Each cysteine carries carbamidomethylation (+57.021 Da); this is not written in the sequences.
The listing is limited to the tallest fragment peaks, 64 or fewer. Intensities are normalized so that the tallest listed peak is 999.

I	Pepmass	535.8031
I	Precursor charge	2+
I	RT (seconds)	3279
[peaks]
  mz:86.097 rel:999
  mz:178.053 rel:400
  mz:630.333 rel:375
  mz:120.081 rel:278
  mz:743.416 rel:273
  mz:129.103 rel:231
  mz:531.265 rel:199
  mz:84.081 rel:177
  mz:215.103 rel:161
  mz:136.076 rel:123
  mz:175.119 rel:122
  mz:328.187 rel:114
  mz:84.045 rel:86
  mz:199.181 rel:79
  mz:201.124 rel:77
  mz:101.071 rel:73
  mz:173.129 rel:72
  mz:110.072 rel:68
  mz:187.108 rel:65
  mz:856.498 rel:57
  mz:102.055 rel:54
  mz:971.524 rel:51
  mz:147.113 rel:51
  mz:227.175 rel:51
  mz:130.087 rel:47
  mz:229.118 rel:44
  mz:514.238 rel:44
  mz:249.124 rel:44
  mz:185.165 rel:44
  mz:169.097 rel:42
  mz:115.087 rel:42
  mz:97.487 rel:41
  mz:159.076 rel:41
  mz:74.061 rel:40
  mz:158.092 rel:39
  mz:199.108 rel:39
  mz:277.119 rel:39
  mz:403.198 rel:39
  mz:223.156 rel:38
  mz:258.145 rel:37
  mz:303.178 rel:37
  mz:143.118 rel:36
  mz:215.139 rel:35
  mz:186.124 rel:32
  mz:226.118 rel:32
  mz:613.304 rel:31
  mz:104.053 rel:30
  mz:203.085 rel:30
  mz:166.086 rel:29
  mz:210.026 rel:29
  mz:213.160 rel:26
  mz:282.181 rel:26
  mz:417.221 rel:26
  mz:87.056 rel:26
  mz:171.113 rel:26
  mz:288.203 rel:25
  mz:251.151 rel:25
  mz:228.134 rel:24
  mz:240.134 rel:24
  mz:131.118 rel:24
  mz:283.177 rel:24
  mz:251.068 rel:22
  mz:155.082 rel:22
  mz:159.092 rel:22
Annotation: no assignments
What it could be: unidentified
Measured neutral mass: 1069.592 Da

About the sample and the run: The study asks how coral proteomes relate to susceptibility to thermal bleaching. Colonies of Montipora capitata were split in half; one half was heated to 30°C to induce bleaching while the other stayed at ambient 25°C, and samples were taken before bleaching and at time points through recovery. Sample conditions: organism: Montipora capitata; material: coral tissue and skeletal matrix. Digest: trypsin. Instrument and fragmentation method: Q Exactive, HCD.